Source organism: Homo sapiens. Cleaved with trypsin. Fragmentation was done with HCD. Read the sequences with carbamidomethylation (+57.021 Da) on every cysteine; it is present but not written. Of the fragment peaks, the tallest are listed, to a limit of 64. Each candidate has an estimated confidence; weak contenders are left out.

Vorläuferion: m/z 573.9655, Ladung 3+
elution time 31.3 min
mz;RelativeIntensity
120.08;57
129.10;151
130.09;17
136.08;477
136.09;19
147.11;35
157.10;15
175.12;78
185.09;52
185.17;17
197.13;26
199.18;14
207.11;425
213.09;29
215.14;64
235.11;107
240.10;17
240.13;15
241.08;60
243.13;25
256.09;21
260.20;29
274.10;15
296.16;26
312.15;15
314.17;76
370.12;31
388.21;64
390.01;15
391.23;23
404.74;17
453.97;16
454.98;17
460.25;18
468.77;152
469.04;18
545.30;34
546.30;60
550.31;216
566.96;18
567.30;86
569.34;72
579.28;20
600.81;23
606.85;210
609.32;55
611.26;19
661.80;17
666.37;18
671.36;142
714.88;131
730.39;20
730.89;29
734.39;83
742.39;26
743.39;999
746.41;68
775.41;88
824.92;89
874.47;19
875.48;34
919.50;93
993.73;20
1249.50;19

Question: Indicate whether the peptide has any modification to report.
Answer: None to report.

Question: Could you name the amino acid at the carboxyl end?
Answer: R (arginine).

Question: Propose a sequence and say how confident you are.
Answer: AYGSELYGPGRPLSPR
Estimated probability: 99%

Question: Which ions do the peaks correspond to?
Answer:
m/z 136.08: imm Y
m/z 157.10: int(SP-CO)
m/z 175.12: y1
m/z 185.09: int(SP)
m/z 207.11: a2
m/z 215.14: int(EL-CO)
m/z 235.11: b2
m/z 243.13: int(EL)
m/z 256.09: int(GSE-H2O)
m/z 274.10: int(GSE)
m/z 468.77: y9++
m/z 550.31: y10++
m/z 569.34: y5
m/z 606.85: y11++
m/z 671.36: y12++
m/z 714.88: y13++
m/z 734.39: y14-H2O++
m/z 743.39: y14++
m/z 824.92: y15++
m/z 919.50: y9-NH3

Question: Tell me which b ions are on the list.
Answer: b2.

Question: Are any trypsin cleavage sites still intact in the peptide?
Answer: Missed sites: 0.

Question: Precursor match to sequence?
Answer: Calculated m/z 573.9653 implies an error of +0.4 ppm.

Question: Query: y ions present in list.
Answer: y1, y5, y9, y10, y11, y12, y13, y14 and y15.